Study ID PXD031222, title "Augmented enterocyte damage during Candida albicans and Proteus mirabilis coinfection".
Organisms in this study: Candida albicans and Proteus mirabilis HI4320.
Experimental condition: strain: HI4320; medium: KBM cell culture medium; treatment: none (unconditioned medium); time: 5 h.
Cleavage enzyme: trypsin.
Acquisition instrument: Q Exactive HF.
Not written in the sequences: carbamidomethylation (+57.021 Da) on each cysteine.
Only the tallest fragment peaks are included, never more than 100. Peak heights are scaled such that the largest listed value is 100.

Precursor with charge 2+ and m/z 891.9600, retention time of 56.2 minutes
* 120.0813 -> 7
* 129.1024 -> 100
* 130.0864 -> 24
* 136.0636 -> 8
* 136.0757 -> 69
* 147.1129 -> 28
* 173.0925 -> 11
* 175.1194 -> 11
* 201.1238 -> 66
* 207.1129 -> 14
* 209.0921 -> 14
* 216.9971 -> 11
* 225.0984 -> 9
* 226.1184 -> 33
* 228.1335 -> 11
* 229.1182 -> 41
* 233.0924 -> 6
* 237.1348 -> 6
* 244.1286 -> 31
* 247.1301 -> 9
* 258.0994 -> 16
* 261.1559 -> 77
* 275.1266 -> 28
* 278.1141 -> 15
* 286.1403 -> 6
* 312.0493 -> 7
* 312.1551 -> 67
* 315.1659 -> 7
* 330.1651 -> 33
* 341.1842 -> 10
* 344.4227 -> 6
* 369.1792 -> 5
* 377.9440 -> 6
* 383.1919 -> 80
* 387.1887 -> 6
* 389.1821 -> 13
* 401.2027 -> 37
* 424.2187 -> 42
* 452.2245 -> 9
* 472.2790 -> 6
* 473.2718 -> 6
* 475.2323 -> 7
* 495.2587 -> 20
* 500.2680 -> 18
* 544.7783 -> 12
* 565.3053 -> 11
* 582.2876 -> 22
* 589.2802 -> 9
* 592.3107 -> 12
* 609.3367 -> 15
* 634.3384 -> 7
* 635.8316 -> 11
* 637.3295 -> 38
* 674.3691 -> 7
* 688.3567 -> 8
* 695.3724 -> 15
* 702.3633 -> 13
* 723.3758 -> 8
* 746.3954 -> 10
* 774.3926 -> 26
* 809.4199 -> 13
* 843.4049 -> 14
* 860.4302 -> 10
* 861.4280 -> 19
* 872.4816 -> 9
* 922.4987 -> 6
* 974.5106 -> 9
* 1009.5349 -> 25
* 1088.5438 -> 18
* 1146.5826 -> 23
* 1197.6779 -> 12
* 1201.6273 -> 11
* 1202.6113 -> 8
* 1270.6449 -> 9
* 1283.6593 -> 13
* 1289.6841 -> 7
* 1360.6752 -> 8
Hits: {"DLTAVHHSLNLSAYNK": 0.99}
Mods: none
Elemental formula: C78H123N23O25
Monoisotopic mass: 1781.9060 Da
Precursor mass error: -0.3 ppm
Matched intensity: 79%
Backbone bonds with an ion: 14 of 15
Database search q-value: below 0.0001
Source protein: Protoporphyrinogen IX dehydrogenase [quinone] (hemG, B4EWE6)
Residues: 36-51
Taxon: Proteus mirabilis
Stretches of unproven order: D1-L2
Interpreted peaks:
y1-H2O	129.1024
y1-NH3	130.0864
immonium Y	136.0757
y1	147.1129
TA internal	173.0925
a2	201.1238
HS internal	225.0984
LN internal	228.1335
b2	229.1182
VH internal	237.1348
y2-NH3	244.1286
HH-CO internal	247.1301
y2	261.1559
HH internal	275.1266
YN internal	278.1141
b3-H2O	312.1551
SLN internal	315.1659
b3	330.1651
b4-H2O	383.1919
b4	401.2027
y3	424.2187
HSLN internal	452.2245
a5	472.2790
y4	495.2587
b5	500.2680
b10^2	544.7783
y5	582.2876
b11-H2O^2	592.3107
a6	609.3367
b12-H2O^2	635.8316
b6	637.3295
y6	695.3724
a7	746.3954
b7	774.3926
y7	809.4199
b8-H2O	843.4049
b8	861.4280
y8	922.4987
b9	974.5106
y9	1009.5349
b10	1088.5438
y10	1146.5826
b11	1201.6273
b12-H2O	1270.6449
y11	1283.6593